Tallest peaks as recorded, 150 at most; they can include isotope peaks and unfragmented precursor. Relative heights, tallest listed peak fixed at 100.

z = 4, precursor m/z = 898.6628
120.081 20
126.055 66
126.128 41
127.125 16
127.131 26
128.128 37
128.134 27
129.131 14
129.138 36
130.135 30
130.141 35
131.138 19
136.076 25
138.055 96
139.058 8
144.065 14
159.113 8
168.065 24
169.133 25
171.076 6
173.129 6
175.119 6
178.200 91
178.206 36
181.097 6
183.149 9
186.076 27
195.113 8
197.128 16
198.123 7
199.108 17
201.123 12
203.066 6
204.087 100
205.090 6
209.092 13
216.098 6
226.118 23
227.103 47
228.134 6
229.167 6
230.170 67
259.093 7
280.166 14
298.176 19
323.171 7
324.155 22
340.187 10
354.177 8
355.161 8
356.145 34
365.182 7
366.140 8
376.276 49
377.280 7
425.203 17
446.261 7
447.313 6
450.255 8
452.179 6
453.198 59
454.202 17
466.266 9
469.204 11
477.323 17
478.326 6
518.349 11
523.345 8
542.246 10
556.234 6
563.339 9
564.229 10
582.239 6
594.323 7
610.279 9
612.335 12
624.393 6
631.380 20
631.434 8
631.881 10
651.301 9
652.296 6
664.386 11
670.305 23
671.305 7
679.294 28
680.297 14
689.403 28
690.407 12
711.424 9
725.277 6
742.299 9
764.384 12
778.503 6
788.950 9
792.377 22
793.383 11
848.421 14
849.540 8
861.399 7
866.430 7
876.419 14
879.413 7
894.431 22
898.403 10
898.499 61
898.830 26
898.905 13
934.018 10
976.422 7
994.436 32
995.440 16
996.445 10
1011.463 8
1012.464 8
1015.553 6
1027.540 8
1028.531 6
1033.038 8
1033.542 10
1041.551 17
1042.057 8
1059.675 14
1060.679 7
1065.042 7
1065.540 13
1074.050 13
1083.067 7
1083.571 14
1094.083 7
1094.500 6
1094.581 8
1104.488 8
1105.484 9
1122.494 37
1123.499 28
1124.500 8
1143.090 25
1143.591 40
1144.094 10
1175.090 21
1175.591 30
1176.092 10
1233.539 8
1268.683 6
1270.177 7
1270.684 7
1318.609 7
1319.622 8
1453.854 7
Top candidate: not identified
Precursor neutral mass: 3590.622 Da

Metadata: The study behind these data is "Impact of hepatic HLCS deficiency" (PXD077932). Sampled organism(s): Mus musculus. Conditions of this sample: run type: fraction series; material: liver; genotype: Hlcs floxed; time: 24 h fasted; tmt mix: eGFP-injected control and iCre-injected Hlcs liver knockout; fraction: 10. The digest was prepared with trypsin. Precursors were fragmented using HCD; instrument: Orbitrap Fusion Lumos.